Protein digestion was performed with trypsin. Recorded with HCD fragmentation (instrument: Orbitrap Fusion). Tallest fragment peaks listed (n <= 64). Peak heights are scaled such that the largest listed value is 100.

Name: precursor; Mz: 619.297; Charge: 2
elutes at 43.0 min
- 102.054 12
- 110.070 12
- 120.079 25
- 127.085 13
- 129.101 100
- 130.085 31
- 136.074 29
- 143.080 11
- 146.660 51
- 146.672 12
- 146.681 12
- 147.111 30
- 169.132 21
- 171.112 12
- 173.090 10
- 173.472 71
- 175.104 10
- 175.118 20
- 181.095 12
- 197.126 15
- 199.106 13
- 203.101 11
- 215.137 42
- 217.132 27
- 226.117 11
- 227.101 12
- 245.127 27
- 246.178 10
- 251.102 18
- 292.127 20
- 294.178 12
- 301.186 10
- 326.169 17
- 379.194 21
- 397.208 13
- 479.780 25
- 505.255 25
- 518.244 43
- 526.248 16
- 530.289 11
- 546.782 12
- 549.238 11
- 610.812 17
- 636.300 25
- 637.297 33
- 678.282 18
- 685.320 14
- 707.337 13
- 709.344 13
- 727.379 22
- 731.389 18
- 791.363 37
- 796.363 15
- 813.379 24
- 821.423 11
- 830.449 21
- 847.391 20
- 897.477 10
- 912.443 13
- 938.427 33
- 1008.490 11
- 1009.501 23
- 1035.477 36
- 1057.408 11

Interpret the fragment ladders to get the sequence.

The uncharged mass of the precursor at m/z 619.297 (2+) is 1236.579 Da.

y series (read from the C-terminus; start 19.018, water plus a proton):
y1 147.111: +128.093 = K
y 549.238: +402.127 = a gap (residues unknown)
y 678.282: +129.044 = E
y 791.363: +113.081 = L/I
y 938.427: +147.064 = F
y 1035.477: +97.050 = P
The last y ion falls 202.11 short of MH+, which corresponds to tentatively T + T

What the steps support is {202.11}PFLE{402.127}K; they leave the rest open. L is written for L/I.

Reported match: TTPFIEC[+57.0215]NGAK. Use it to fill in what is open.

202.11 = TT (calculated 202.095)
402.127 = C[+57.0215]NGA (calculated 402.132)
Peptide mass: 1236.581 Da (calculated).

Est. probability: 99%
Labelled peaks: {"102.054": "Imm-E", "120.079": "Imm-F", "129.101": "y1-H2O+", "130.085": "y1-NH3+", "147.111": "y1+", "175.104": "a2+", "203.101": "b2+", "518.244": "y9++", "549.238": "y5+", "678.282": "y6+", "791.363": "y7+", "938.427": "y8+", "1035.477": "y9+"}